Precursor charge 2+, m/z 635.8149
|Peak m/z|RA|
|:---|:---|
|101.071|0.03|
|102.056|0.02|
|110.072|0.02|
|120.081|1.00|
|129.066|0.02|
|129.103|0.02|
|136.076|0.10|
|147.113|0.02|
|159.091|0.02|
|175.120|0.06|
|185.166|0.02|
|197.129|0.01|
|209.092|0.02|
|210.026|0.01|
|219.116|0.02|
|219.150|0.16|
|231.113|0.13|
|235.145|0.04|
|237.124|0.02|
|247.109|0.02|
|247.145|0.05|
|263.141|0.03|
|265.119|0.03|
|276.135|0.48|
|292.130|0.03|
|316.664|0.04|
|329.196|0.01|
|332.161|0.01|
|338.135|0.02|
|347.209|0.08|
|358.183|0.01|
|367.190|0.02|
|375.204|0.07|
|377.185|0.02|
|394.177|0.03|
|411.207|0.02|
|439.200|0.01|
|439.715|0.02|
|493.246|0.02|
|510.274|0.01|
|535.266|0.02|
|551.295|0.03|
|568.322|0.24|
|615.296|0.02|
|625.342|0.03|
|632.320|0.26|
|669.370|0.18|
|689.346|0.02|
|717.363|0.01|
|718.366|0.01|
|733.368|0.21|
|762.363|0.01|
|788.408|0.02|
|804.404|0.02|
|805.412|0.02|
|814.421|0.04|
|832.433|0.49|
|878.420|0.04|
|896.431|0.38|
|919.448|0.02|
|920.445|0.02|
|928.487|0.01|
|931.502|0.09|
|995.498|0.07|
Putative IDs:
- GAFVYTPNM[Oxidation]VR - 99%
Modified residues: oxidation on M9 | Calculated mass: 1269.6176 Da | Share of listed intensity explained: 84% | Protein's organism: Gibberella zeae | Observed mass: 1269.615 Da
Fragment assignments:
mz,ion
120.081,imm F
832.433,y7-CH4SO
276.135,b3
896.431,y7
632.320,y5
568.322,y5-CH4SO
733.368,y6
669.370,y6-CH4SO
219.150,int. FV-CO
136.076,imm Y
931.502,y8-CH4SO
347.209,a4
375.204,b4
995.498,y8
175.120,y1
247.145,int. FV
316.664,y5^2
878.420,y7-H2O
235.145,int. VY-CO
101.071,a2
265.119,int. YT
263.141,int. VY
129.066,b2
615.296,y5-NH3
439.715,y7-H2O^2
367.190,y6^2
237.124,int. YT-CO
535.266,y4
247.109,int. YT-H2O
358.183,y6-H2O^2

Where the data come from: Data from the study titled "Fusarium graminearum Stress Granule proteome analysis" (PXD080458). Taxonomy: Fusarium graminearum. Sample conditions: extract: stress granule-enriched fraction. The protease used was trypsin. Instrument: Q Exactive.